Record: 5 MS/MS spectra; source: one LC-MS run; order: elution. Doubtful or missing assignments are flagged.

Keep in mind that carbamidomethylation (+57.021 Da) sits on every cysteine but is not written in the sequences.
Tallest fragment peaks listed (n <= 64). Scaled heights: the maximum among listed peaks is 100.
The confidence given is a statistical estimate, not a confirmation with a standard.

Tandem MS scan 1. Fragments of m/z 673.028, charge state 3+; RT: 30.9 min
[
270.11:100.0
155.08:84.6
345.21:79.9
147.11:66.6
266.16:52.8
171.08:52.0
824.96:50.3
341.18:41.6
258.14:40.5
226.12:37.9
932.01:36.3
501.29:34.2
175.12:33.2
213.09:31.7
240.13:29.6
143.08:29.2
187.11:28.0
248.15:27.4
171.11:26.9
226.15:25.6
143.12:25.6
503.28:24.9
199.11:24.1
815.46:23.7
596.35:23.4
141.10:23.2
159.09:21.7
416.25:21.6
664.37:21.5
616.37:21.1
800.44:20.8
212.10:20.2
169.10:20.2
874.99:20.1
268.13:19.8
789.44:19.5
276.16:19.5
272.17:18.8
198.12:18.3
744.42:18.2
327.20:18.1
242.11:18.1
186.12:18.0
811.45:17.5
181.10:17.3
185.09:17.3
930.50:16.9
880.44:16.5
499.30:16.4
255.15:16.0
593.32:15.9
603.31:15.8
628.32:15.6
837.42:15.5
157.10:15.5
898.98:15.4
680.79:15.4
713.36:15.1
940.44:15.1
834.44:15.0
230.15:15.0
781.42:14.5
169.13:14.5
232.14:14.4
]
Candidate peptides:
  GPDVAYRVTKDAQLSAPTK (prob. 99%)
Source protein: Collagen alpha-1(V) chain (COL5A1, P20908)
Labelled peaks: y1 (147.11), b2 (155.08), y2-H2O (230.15), a3 (242.11), b3 (270.11), y3-H2O (327.20), y3 (345.21), y4 (416.25), y5 (503.28), y6 (616.37), b12-H2O^2 (628.32), y7 (744.42), y14^2 (789.44), y8 (815.46), y15^2 (824.96), y9 (930.50), y17^2 (932.01)

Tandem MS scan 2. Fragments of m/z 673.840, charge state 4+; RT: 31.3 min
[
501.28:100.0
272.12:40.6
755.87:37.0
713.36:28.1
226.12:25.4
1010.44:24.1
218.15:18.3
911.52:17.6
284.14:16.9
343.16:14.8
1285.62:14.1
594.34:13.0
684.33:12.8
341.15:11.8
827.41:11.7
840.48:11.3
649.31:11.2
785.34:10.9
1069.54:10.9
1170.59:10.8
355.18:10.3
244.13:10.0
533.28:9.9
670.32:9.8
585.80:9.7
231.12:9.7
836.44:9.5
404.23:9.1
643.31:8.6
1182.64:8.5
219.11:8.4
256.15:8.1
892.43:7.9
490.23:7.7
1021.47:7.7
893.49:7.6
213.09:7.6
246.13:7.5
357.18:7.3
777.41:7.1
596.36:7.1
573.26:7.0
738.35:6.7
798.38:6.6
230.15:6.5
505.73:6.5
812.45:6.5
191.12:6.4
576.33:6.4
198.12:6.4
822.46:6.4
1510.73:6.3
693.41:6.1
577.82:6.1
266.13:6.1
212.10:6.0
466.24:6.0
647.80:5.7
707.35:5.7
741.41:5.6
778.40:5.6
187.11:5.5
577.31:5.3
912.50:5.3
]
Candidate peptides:
  GDVAFVKHQTVPQN[+0.9840]TGGKNPDPWAK (prob. 98%)
Source protein: Serotransferrin (TF, P02787)
Labelled peaks: int. AF-CO (191.12), int. PQ-CO (198.12), int. NP (212.10), int. PD (213.09), y2 (218.15), int. AF (219.11), int. PQ (226.12), a3 (244.13), int. PW-CO (256.15), int. HQ (266.13), b3 (272.12), int. PW (284.14), int. PQN[+0.9840] (341.15), b4 (343.16), int. PWA (355.18), y6^2 (357.18), y3 (404.23), int. HQTV (466.24), b5 (490.23), y4 (501.28), b10-H2O^2 (533.28), y11^2 (585.80), y12^2 (643.31), y6 (713.36), y14^2 (755.87), y7 (827.41), b8-H2O (836.44), y10 (1069.54), y11 (1170.59), b11 (1182.64), y12 (1285.62), y14 (1510.73)
Probable co-eluting peptide: ASGLGDHCEDINECLEDKSVCQR/4 at m/z 673.79, with y5 (649.31), y6 (777.41), y7 (892.43), y8 (1021.47)

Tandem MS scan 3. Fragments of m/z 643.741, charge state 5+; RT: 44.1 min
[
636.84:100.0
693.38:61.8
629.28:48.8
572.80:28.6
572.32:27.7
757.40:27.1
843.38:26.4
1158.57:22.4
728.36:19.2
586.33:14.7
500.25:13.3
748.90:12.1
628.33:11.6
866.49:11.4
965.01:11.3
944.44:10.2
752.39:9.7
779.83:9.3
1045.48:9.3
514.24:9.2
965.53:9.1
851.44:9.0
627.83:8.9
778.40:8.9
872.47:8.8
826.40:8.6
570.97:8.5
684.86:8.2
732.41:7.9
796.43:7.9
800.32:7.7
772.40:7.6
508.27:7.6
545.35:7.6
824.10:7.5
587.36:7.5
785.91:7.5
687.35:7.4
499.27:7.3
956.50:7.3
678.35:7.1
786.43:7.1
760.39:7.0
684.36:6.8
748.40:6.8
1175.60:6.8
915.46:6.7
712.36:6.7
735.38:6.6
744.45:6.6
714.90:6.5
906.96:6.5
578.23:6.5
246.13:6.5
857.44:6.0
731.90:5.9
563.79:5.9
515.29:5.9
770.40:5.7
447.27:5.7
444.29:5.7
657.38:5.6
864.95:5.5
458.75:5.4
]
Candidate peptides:
  DRDLEVDTTLKSLSQQIENIRSPEGSRK (prob. 99%)
Source protein: Collagen alpha-1(I) chain (COL1A1, P02452)
Labelled peaks: y4 (447.27), y8^2 (458.75), b4 (500.25), b9-H2O^2 (514.24), y9^2 (515.29), y10^2 (572.32), y11-H2O^2 (627.83), y11-NH3^2 (628.33), b5 (629.28), y11^2 (636.84), b12-H2O^2 (678.35), y12-NH3^2 (684.86), b12^2 (687.35), y12^2 (693.38), b6 (728.36), b13-NH3^2 (735.38), y13-H2O^2 (748.40), y13-NH3^2 (748.90), y7 (760.39), b14-H2O^2 (778.40), b7 (843.38), b15^2 (851.44), y15^2 (864.95), b16^2 (915.46), y17-NH3^2 (956.50), y17^2 (965.01), b9 (1045.48), b10 (1158.57)

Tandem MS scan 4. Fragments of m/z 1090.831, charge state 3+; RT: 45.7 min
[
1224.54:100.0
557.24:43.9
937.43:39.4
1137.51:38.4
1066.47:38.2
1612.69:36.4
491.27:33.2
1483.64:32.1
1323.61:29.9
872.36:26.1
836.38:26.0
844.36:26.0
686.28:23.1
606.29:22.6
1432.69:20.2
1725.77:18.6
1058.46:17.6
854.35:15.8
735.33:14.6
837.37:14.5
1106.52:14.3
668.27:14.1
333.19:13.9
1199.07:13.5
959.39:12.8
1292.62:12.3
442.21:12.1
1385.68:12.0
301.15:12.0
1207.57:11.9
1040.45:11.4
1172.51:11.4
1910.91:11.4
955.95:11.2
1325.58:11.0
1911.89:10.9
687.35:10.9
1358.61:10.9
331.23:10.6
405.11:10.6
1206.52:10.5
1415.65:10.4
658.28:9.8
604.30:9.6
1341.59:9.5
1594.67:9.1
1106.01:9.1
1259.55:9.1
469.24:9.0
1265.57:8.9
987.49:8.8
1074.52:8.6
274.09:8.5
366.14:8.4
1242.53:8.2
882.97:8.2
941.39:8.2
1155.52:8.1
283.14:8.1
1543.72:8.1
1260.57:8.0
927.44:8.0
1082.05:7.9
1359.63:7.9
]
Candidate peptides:
  [+42.0106]-LKCDEWSVNSVGKIECVSAETTEDCIAK (prob. 50%)
  LK[+42.0106]CDEWSVNSVGKIECVSAETTEDCIAK (prob. 45%)
Source protein: Serotransferrin (TF, P02787)
Labelled peaks (first sequence): int. SVN-H2O (283.14), int. SVN (301.15), y3 (331.23), int. CDE (405.11), y4 (491.27), y5 (606.29), y6 (735.33), y7 (836.38), y16^2 (927.44), y8 (937.43), y17^2 (955.95), y9 (1066.47), y20^2 (1106.01), y20^2+i (1106.52), y10 (1137.51), y22^2 (1199.07), y11-H2O (1206.52), y11 (1224.54), y12 (1323.61), y13 (1483.64), y14-H2O (1594.67), y14 (1612.69), y15 (1725.77)

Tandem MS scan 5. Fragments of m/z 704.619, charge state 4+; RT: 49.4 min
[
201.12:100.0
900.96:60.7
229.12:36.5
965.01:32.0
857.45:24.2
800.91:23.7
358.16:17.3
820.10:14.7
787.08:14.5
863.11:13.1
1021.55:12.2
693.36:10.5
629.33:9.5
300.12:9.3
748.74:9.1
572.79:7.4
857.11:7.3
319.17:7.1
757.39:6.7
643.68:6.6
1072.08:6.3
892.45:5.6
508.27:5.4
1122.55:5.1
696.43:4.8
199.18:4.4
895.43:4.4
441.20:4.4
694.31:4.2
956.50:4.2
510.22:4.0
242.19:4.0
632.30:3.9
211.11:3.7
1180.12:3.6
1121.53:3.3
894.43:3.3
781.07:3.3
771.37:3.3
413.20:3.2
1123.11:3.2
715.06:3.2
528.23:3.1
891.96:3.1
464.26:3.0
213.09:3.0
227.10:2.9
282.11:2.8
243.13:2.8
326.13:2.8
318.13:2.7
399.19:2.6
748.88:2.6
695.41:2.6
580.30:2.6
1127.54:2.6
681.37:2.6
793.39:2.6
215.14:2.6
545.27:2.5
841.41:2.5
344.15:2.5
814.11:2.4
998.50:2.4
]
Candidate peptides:
  DLEVDTTLKSLSQQIENIRSPEGSR (prob. 99%)
Source protein: Collagen alpha-1(I) chain (COL1A1, P02452)
Labelled peaks: a2 (201.12), b2-H2O (211.11), int. TL (215.14), int. PE (227.10), b2 (229.12), int. LK (242.19), int. LE (243.13), int. DTT-H2O (300.12), int. DTT (318.13), y3 (319.17), int. EVD-H2O (326.13), int. EVD (344.15), b3 (358.16), b9^2 (508.27), y5 (545.27), y10^2 (572.79), y11^2 (629.33), y6 (632.30), y17^3 (643.68), y18^3 (681.37), y12^2 (693.36), y19^3 (715.06), y20^3 (748.74), y13-NH3^2 (748.88), y13^2 (757.39), y7-NH3 (771.37), y21^3 (787.08), y14^2 (800.91), y22^3 (820.10), y15^2 (857.45), y23^3 (863.11), b16-H2O^2 (891.96), b16-NH3^2 (892.45), b16^2 (900.96), y17-NH3^2 (956.50), y17^2 (965.01), b9-NH3 (998.50), y18^2 (1021.55), y19^2 (1072.08), y10-NH3 (1127.54), y21^2 (1180.12)

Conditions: The sample was prepared from Homo sapiens. Enzyme: trypsin. Note that fragmentation was by HCD.